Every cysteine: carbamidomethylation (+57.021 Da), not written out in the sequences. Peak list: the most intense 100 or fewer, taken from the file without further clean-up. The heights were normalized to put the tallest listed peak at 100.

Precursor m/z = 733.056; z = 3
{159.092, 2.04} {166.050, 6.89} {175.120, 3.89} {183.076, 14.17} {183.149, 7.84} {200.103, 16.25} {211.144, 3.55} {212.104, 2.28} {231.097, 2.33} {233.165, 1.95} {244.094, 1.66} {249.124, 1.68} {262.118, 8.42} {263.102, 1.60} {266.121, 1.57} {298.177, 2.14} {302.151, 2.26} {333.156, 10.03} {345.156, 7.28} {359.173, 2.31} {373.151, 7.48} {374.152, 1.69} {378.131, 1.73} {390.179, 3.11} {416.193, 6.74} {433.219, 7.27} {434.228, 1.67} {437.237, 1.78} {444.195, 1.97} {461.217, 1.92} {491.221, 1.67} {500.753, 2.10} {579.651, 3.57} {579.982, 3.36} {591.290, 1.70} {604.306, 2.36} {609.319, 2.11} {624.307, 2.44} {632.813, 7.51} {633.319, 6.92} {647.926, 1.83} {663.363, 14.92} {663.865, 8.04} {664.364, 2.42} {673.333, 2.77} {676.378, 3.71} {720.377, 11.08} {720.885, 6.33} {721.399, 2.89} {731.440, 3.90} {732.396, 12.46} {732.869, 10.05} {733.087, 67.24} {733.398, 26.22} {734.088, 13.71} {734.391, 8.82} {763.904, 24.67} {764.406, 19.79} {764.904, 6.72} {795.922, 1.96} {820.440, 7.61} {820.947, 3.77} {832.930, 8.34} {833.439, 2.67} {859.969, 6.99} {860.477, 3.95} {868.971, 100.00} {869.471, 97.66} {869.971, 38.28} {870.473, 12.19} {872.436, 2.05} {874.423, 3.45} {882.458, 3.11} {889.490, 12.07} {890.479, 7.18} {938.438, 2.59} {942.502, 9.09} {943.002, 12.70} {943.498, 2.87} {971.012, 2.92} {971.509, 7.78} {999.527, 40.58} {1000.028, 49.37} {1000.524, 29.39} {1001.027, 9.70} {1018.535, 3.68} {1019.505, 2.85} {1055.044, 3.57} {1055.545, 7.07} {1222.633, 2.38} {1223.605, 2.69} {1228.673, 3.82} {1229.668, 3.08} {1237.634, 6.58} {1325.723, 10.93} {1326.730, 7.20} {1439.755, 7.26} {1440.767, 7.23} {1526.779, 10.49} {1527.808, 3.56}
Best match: AQGGFPLSGGPPLEGVGPFREK, confident
Modifications: none
Matched intensity: 69%
Bonds covered: 12 of 21
From protein: Ubiquitin carboxyl-terminal hydrolase 42 (USP42, Q9H9J4)
Protein's organism: Homo sapiens
Observed mass: 2196.146 Da
Order taken from the database: A1-Q2, P12-L13, G15-G17, P18-K22
Annotation: 676.378 y5, 889.490 y8, 1018.535 y9, 1228.673 y11, 1325.723 y12, 663.363 y12(2+), 1439.755 y14, 720.377 y14(2+), 1526.779 y15, 763.904 y15(2+), 820.440 y16(2+), 868.971 y17(2+), 942.502 y18(2+), 971.012 y19(2+), 999.527 y20(2+), 200.103 b2, 461.217 b5, 872.436 b10, 859.969 y17-H2O(2+), 1055.044 y21-NH3(2+), 183.076 b2-NH3, 444.195 b5-NH3, 433.219 a5, 183.149 internal PL-CO, 211.144 internal PL, 212.104 internal GGP, 262.118 internal GGF, 298.177 internal PLS, 302.151 internal GFP, 359.173 internal GGFP, 390.179 internal QGGF, 437.237 internal PPLE, 663.865 y12(2+) 13C, 664.364 y12(2+) 13C2, 720.885 y14(2+) 13C, 764.406 y15(2+) 13C, 764.904 y15(2+) 13C2, 820.947 y16(2+) 13C, 860.477 y17-H2O(2+) 13C, 869.471 y17(2+) 13C, 869.971 y17(2+) 13C2, 870.473 y17(2+) 13C3, 943.002 y18(2+) 13C, 943.498 y18(2+) 13C2, 1000.028 y20(2+) 13C, 1000.524 y20(2+) 13C2, 1001.027 y20(2+) 13C3, 1055.545 y21-NH3(2+) 13C, 1229.668 y11 13C, 1326.730 y12 13C, 1440.767 y14 13C

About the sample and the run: Taxonomy: Homo sapiens. Digestion of the proteins employed trypsin. The fragments were produced by HCD.